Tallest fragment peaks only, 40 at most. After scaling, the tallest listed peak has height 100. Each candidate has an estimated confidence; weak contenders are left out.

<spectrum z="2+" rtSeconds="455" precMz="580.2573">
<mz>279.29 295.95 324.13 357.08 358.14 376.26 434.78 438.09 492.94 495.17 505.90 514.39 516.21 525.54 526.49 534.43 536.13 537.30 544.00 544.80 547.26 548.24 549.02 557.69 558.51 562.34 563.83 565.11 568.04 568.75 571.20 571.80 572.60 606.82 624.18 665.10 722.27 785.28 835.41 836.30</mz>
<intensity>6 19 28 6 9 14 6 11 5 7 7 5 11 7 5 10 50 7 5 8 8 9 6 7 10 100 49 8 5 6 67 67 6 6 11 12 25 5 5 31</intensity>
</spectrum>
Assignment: C[+57.0215]YNGEC[+57.0215]K[+229.1629]
Posterior probability: 0.98
Other candidates: none in contention
Elemental formula: C44[13C]4H75N12[15N]O16S2; Theoretical neutral mass: 1158.5001 Da; Mass error: -0.0 ppm; Bonds covered: 5 of 6; Neutral mass: 1158.500 Da; Order taken from the database: C1-Y2
Peaks accounted for: a2 (295.95), b2 (324.13), y1-H2O (358.14), y1 (376.26), b3 (438.09), b4 (495.17), y2 (536.13), y2 isotope (537.30), parent-H2O^2+ (571.20), b5 (624.18), y3 (665.10), y4 (722.27), y5 (836.30)

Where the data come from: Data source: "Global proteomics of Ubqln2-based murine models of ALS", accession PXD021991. The study covers Homo sapiens and Mus musculus. The sample: material: hippocampus; tmt channels: Ubqln2 knockout and wild type littermates mixed; method: TMT10-plex SPS-MS3, Orbitrap Fusion; fraction: 5. Proteolysis was carried out with trypsin. Method used for fragmentation: CID. Expect fragment mass errors of up to 0.5 m/z.